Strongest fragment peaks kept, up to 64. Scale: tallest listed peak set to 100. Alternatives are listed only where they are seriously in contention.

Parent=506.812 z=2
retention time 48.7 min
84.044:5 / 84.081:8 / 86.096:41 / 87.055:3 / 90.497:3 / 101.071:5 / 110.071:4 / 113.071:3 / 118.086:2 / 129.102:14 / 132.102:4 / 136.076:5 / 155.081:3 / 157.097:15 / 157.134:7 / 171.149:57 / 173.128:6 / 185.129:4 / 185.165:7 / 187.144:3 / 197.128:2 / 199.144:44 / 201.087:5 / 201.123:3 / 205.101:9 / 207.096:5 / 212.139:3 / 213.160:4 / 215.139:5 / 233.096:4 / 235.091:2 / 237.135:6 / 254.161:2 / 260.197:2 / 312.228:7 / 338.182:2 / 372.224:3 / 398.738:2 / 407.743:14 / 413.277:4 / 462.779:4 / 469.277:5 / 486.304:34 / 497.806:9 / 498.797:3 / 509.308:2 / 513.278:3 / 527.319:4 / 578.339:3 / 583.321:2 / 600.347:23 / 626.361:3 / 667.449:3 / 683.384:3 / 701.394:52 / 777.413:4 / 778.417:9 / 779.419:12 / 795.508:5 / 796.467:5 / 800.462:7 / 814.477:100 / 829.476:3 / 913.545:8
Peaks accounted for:
y(1) +L: 132.102
y(4) +PRT: 486.304
y(5) +N: 600.347
y(6) +T: 701.394
y(7) +L: 814.477
y(7)^2: 407.743
y(8) +V: 913.545
b(2) +VV: 199.144
b(3) +L: 312.228
b(4) +T: 413.277
b(5) +N: 527.319
y(2)-H2O: 215.139
y(3)-NH3: 372.224
y(4)-NH3: 469.277
y(5)-NH3: 583.321
y(6)-H2O: 683.384
y(7)-H2O: 796.467
y(7)-H2O^2: 398.738
b(5)-H2O: 509.308
a(2): 171.149
precursor-H2O^2: 497.806
internal VL-CO: 185.165
internal VL: 213.160
internal PR: 254.161
immonium L/I: 86.096
immonium N: 87.055
Putative IDs:
1. VVLTNPRTL, probability 0.99
Modified residues: none
Molecular formula: C45H81N13O13
Monoisotopic mass: 1011.6077 Da
Explained intensity: 70%
Cleavages seen: 6 of 8
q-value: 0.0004
Protein match: Procollagen-lysine,2-oxoglutarate 5-dioxygenase 2 (PLOD2, O00469)
Protein positions: 395-403
Species: Homo sapiens
Stretches of unproven order: P6-T8

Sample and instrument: Sample: Homo sapiens. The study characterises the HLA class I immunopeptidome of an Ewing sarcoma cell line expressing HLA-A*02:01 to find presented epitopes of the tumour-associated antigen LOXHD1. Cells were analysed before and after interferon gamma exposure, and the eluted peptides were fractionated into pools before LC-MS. Sample details: run type: fraction series; strain: SK-N-MC expressing HLA-A*02:01; material: cells; health: Ewing sarcoma; treatment: interferon gamma; dose: 100 IU/mL; time: 24 h; extract: HLA class I peptides (bb7.2 immunoprecipitation); fraction: 7. Measurement was carried out with no protease digestion. Data were collected with HCD fragmentation on Orbitrap Fusion.